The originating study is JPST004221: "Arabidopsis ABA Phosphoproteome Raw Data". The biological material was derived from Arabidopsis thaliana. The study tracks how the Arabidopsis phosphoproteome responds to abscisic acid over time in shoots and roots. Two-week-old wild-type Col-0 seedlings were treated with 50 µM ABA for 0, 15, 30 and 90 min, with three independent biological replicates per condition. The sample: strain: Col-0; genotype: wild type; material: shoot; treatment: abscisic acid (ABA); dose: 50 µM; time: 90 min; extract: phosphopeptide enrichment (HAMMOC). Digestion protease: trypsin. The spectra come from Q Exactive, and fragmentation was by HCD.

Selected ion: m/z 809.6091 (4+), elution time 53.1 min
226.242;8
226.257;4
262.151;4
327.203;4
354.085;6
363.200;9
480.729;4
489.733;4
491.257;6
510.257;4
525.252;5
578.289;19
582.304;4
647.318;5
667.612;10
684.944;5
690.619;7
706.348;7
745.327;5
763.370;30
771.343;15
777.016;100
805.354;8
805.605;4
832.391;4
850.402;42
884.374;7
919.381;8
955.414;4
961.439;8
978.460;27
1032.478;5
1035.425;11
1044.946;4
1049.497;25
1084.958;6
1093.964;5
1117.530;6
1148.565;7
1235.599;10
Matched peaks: {"262.151": "y2", "363.200": "y3", "491.257": "y4", "578.289": "y5", "706.348": "y6", "763.370": "y7", "850.402": "y8", "978.460": "y9", "489.733": "y9²⁺", "1049.497": "y10", "525.252": "y10²⁺", "1148.565": "y11", "1235.599": "y12", "354.085": "b2", "745.327": "b13²⁺", "919.381": "b16²⁺", "1093.964": "b19²⁺", "832.391": "y8-H2O", "480.729": "y9-H2O²⁺", "1032.478": "y10-NH3", "582.304": "b5-H3PO4", "1035.425": "b18-H2O²⁺", "1084.958": "b19-H2O²⁺", "805.354": "p-NH3⁴⁺", "327.203": "internal PTK", "805.605": "p-NH3⁴⁺+i"}
Leading candidate: WS(+79.97)PTKPSPQSANQSM(+15.99)NYSVAQSGQSQTSR - 80%; WSPTKPS(+79.97)PQSANQSM(+15.99)NYSVAQSGQSQTSR - 10%
Neutral mass: 3234.407 Da